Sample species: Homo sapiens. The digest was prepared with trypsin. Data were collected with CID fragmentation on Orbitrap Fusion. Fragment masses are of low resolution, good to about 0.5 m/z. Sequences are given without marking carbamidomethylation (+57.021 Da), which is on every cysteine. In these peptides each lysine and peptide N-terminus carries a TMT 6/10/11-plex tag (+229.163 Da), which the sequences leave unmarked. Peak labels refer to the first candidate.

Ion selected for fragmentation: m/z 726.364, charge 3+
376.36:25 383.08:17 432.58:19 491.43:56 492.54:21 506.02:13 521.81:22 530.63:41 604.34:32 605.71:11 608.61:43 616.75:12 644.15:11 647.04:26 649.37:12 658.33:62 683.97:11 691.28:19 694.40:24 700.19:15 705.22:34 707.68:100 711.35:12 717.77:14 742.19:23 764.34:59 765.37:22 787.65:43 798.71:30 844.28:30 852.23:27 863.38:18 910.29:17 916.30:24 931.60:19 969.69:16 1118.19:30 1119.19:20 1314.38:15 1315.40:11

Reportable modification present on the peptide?
No modifications to list.

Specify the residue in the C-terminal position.
K (lysine).

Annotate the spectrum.
376.36 = y1; 491.43 = y2; 492.54 = y2 M+1; 530.63 = y7++; 604.34 = y3; 608.61 = b9++; 707.68 = b11++; 742.19 = b5-H2O; 764.34 = y4; 765.37 = y4 M+1; 787.65 = b12++; 844.28 = b13++; 863.38 = y5; 910.29 = y14++; 1314.38 = b10; 1315.40 = b10 M+1

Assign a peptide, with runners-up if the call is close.
QEGTDNEDPVVCLDK [0.99]